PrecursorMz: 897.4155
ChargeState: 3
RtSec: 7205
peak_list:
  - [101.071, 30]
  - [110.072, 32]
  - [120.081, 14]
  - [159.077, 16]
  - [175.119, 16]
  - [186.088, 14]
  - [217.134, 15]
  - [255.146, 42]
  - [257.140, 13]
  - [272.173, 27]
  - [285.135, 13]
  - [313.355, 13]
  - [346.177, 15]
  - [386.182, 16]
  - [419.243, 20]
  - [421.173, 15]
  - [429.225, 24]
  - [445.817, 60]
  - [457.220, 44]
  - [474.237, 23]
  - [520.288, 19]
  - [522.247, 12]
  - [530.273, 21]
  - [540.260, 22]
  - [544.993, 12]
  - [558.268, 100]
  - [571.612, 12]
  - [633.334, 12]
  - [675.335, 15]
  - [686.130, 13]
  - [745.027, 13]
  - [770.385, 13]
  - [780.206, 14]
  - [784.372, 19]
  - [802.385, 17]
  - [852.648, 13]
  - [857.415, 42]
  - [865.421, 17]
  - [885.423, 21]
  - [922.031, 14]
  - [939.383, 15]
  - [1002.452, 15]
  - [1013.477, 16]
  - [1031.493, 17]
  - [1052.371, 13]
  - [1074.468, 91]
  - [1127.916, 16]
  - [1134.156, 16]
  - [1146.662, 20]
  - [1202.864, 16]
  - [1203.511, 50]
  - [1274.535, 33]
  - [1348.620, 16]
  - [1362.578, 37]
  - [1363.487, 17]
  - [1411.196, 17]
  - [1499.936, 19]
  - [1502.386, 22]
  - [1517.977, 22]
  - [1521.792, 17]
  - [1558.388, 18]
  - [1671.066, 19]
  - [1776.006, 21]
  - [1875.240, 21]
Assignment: ATFHTPFTQLGQSAEGC(+57.02)SSYTFPR
Estimated probability: 0.99
Precursor mass error: +0.6 ppm | Matched intensity: 56% | Bonds covered: 12 of 23 | From protein: Enoyl-CoA delta isomerase 2 (A0A3Q2DEZ3) | Taxon: Cyprinodon variegatus | Neutral mass: 2689.225 Da
Annotated peaks: [(101.071, "immonium Q"), (110.072, "immonium H"), (120.081, "immonium F"), (159.077, "internal SA"), (175.119, "y1"), (186.088, "internal GQ"), (255.146, "y2-NH3"), (257.140, "internal FH-CO"), (272.173, "y2"), (285.135, "internal FH"), (346.177, "internal TPF"), (386.182, "internal TFH"), (419.243, "y3"), (429.225, "a4"), (457.220, "b4"), (474.237, "internal PFTQ"), (520.288, "y4"), (530.273, "a5"), (540.260, "b5-H2O"), (558.268, "b5"), (770.385, "y6"), (784.372, "b7-H2O"), (802.385, "b7"), (857.415, "y7"), (885.423, "b8-H2O"), (1013.477, "b9-H2O"), (1031.493, "b9"), (1074.468, "y9"), (1203.511, "y10")]

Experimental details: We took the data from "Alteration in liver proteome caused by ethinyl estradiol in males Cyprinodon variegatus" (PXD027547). The biological material was derived from Cyprinodon variegatus. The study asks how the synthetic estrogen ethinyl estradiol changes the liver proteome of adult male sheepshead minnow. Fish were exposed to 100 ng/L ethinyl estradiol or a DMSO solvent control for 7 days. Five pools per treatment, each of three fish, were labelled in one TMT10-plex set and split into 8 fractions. The sample: run type: fraction series; material: liver; sex: male; TMT mix: 5 ethinyl estradiol 100 ng/L pools and 5 solvent control (DMSO) pools; time: 7 days exposure. Enzymatic digestion was performed using trypsin. Data acquired on LTQ Orbitrap Elite.